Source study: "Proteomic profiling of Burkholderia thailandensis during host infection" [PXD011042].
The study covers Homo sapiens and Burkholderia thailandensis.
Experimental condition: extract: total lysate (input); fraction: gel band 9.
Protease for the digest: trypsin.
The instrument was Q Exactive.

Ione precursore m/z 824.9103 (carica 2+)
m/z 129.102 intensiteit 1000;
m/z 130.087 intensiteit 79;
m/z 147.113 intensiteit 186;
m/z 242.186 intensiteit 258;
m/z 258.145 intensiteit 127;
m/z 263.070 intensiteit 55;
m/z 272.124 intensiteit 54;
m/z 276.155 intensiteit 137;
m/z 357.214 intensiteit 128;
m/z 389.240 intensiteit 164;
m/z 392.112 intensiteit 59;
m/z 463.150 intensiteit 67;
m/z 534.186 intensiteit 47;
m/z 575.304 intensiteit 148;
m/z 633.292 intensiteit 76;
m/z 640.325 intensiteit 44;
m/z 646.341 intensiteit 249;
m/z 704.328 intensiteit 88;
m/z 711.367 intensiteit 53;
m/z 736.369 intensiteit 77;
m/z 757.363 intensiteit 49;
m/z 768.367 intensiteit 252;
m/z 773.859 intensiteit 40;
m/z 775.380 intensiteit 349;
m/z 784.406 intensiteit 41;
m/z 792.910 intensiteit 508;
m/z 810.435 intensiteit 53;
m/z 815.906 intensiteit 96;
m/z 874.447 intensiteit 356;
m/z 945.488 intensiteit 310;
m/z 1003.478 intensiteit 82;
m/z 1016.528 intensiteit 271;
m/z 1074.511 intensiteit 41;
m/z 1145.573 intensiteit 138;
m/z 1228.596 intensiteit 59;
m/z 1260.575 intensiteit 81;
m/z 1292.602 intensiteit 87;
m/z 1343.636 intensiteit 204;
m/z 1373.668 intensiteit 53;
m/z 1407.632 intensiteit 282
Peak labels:
147.113 y1 +K
276.155 y2 +E
389.240 y3 +L
575.304 y5 +GE
646.341 y6 +A
945.488 y9 +AVE
1016.528 y10 +A
1145.573 y11 +E
1292.602 y12 +M(+15.99)
1407.632 y13 +D
768.367 y14^2 +K
242.186 b2 +LK
357.214 b3 +D
633.292 b5 +M(+15.99)E
704.328 b6 +A
1003.478 b9 +AVE
1074.511 b10 +A
1260.575 b12 +GE
1373.668 b13 +L
129.102 y1-H2O
130.087 y1-NH3
258.145 y2-H2O
1343.636 y13-CH4SO
736.369 y14-CH4SO^2
711.367 b7-CH4SO
757.363 b7-H2O
810.435 b8-CH4SO
792.910 precursor-CH4SO^2
815.906 precursor-H2O^2
263.070 internal-DM(+15.99)
272.124 internal-EAA
392.112 internal-DM(+15.99)E
463.150 internal-DM(+15.99)EA
Possible identities:
1. LKDM(+15.99)EAAVEAGELEK, 99%
Modifications: oxidation on M4
Chemical formula: C69H117N17O27S
Monoisotopic mass: 1647.8026 Da
Mass error: +2.1 ppm
Bonds covered: 11 of 14
Precursor neutral mass: 1647.806 Da